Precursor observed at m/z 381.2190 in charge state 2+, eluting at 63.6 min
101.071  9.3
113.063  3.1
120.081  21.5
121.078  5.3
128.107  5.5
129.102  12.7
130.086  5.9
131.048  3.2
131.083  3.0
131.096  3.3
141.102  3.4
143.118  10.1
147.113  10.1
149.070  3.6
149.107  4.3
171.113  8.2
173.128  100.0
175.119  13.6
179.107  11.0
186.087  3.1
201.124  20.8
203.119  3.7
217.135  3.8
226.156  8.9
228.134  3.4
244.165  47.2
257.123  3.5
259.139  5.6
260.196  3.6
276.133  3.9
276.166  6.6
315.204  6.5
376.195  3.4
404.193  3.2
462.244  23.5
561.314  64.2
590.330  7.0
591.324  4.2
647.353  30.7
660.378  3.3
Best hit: TVVM[+15.9949]PAK (prob. 0.75); TVVM[+15.9949]APK (prob. 0.15)
The peaks leave doubt about the order of one residue pair.
Measured neutral mass: 760.423 Da
Interpreted peaks for the leading candidate: y1-H2O+ (129.102), y1-NH3+ (130.086), y1+ (147.113), a2+ (173.128), b2+ (201.124), y3+ (315.204), y4+ (462.244), y5+ (561.314), y6+ (660.378)

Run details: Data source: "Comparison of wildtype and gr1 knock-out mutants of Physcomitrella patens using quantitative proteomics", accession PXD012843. Sample source (organism): Physcomitrium patens. Sample details: material: protonema; treatment: high light; time: 1 h; mixed genotypes: wild type background (plastid roGFP2 sensor line) and gr1 knockout. Cleaved with trypsin. MS2 spectra: HCD, acquired on Q Exactive.